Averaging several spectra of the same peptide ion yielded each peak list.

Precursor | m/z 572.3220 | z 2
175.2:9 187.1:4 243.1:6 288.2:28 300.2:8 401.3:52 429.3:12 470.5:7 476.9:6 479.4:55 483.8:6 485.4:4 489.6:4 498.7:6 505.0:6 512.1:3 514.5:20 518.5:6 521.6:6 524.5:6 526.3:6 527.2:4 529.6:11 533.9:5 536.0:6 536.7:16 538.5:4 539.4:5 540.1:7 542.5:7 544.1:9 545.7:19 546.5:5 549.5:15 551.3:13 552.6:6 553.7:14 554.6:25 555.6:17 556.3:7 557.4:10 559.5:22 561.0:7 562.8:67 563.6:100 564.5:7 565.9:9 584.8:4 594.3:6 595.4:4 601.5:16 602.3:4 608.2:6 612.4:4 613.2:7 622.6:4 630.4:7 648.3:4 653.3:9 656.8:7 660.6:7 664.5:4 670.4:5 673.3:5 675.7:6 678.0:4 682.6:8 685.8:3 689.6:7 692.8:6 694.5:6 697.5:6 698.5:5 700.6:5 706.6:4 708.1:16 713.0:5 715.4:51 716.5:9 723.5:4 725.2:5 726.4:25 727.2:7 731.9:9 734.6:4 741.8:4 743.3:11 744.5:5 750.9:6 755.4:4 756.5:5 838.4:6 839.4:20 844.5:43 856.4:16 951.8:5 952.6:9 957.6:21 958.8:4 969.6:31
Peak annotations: 175.2 = y1; 187.1 = b2; 288.2 = y2; 300.2 = b3; 401.3 = y3; 429.3 = b4; 479.4 = y8²⁺; 514.5 = y4; 526.3 = b5-NH3; 544.1 = y9²⁺; 563.6 = prec-H2O²⁺; 601.5 = y5; 613.2 = b6-NH3; 630.4 = b6; 697.5 = y6-H2O; 715.4 = y6; 716.5 = y6+i; 726.4 = b7-NH3; 743.3 = b7; 838.4 = b8-H2O; 839.4 = b8-NH3; 844.5 = y7; 856.4 = b8; 952.6 = b9-NH3; 957.6 = y8; 969.6 = b9
Likeliest peptide: GELENSLLLR, 0.99
Formula: C49H86N14O17 | Share of listed intensity explained: 50% | Backbone bonds with an ion: 9 of 9 | Protein: Uncharacterized protein C16C4.04 (SPCC16C4.04, O74449) | Protein positions: 152-161 | Species: Schizosaccharomyces pombe | Stretches of unproven order: none

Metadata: Sample source (organism): Schizosaccharomyces pombe. Peptides were fragmented with CID. Fragment masses are of low resolution, good to about 0.5 m/z.